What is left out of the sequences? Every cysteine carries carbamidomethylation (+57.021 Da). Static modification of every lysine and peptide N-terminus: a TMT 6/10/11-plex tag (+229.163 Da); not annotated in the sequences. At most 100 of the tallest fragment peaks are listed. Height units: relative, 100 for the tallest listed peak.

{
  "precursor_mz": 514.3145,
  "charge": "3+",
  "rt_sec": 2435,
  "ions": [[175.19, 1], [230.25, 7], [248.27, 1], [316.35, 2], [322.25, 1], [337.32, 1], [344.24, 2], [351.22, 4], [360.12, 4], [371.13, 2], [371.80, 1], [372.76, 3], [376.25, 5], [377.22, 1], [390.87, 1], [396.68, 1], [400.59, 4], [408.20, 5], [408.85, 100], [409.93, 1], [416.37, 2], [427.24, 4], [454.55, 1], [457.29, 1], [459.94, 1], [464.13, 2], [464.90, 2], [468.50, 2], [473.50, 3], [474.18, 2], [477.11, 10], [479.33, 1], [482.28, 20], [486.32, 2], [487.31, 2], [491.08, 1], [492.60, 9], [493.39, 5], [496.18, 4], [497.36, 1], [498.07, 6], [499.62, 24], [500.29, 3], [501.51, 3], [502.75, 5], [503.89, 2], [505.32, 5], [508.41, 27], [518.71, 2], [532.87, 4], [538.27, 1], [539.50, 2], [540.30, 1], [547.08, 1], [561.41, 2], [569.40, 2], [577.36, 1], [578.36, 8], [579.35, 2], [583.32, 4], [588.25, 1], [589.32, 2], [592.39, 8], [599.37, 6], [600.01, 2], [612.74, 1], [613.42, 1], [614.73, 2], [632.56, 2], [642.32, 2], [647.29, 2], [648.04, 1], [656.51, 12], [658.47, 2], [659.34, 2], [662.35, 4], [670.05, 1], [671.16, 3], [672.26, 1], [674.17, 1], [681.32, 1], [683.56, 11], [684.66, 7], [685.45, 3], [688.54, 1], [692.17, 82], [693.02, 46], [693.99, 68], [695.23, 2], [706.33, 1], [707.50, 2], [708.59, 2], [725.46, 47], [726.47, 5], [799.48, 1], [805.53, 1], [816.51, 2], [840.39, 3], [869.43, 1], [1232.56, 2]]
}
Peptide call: NKDFTTK, confident
Mods: only the fixed ones
Elemental formula: C61[13C]12H120N13[15N]3O19
Calculated monoisotopic mass: 1539.9229 Da
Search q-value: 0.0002
Protein match: Protein diaphanous homolog 2 (DIAPH2, O60879)
Taxon: Homo sapiens
Identified fragments: b3 2+ (408.85), y4 (725.46), precursor-H2O 3+ (508.41), b4 2+ (482.28), b2-H2O (683.56), y2 (477.11), y3 (578.36), y6 2+ (599.37), y1 (376.25), y4 isotope (726.47), b5 2+ (532.87), b2 2+ (351.22), b6 2+ (583.32), y5 (840.39), b3 (816.51), b1 (344.24), y3 isotope (579.35), y3-NH3 (561.41), y1 isotope (377.22)

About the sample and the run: The sample was obtained from Homo sapiens. Recorded for this sample: fraction: 17. Protein digestion was performed with trypsin. The fragmentation method was CID, and the measurements were made on Orbitrap Fusion Lumos. Expect fragment mass errors of up to 0.5 m/z.